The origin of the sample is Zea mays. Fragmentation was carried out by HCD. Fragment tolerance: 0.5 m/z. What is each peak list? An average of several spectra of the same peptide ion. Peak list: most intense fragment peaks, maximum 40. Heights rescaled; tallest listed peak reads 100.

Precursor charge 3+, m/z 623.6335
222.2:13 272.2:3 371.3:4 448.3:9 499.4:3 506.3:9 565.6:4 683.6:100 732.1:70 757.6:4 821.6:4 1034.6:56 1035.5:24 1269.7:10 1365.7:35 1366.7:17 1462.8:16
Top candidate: THAPPPPHPC[Carbamidomethyl]ISEWSR
P(correct): 90%
Also possible: n/a
Explained intensity: 90%; Stretches of unproven order: T1-P4, P6-H8, P9-E13, W14-S15
Annotated peaks: 448.3 is y3, 1034.6 is y8, 1365.7 is y11, 683.6 is y11(2+), 1462.8 is y12, 732.1 is y12(2+), 565.6 is b15(3+), 222.2 is b2-NH3, 1035.5 is y8 M+1, 1366.7 is y11 M+1